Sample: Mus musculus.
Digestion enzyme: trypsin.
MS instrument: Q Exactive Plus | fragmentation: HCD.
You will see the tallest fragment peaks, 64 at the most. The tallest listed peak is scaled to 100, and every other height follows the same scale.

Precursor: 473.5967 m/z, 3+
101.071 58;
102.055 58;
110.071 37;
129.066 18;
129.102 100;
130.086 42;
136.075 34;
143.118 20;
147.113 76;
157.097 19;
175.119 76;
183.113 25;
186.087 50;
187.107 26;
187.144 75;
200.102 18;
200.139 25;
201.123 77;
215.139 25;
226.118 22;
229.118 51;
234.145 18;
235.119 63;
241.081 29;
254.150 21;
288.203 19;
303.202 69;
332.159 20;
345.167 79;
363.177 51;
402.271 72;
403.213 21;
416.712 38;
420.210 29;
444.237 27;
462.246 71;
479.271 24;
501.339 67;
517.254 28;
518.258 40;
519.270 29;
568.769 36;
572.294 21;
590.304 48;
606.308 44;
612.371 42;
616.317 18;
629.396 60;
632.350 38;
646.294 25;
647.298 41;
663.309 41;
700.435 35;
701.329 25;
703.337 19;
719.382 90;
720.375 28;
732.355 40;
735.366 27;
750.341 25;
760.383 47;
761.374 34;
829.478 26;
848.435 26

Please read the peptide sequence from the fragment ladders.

The neutral mass of the precursor (m/z 473.5967, 3+) is 1417.768 Da.

y series (read from the C-terminus; start 19.018, water plus a proton):
y1 147.113: +128.095 = K
y 303.202: +156.089 = tentatively R, or G + V, order unknown
y 402.271: +99.069 = V
y 501.339: +99.068 = V
y 629.396: +128.057 = Q
y 700.435: +71.039 = A
y 829.478: +129.043 = E
Taking the last y ion from MH+ leaves 589.30 = a gap, left open

The b ions, taken from the N-terminus, build up from a proton (1.007):
b2 235.119: +234.112 = tentatively A + Y, or F + S, or H + P, order unknown
b3 363.177: +128.058 = Q
b4 462.246: +99.069 = V
b5 590.304: +128.058 = Q

Together the steps give [gap 234.112]QVQEAQVV[gap 156.089]K, with each open stretch written as its mass.

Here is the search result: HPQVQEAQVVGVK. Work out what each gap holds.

HP weighs 234.112, for the gap of 234.112.
GV weighs 156.090, for the gap of 156.089.
Whole peptide: calculated 1417.768 Da, measured 1417.768.

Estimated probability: 99%
Peak annotations:
147.11  y_1
303.20  y_3
402.27  y_4
501.34  y_5
629.40  y_6
700.44  y_7
829.48  y_8
479.27  y_9(2+)
235.12  b_2
363.18  b_3
462.25  b_4
590.30  b_5
129.10  y_1-18
130.09  y_1-17
612.37  y_6-17
632.35  y_12-18(2+)
345.17  b_3-18
444.24  b_4-18
572.29  b_5-18
701.33  b_6-18
101.07  imm Q
102.06  imm E
110.07  imm H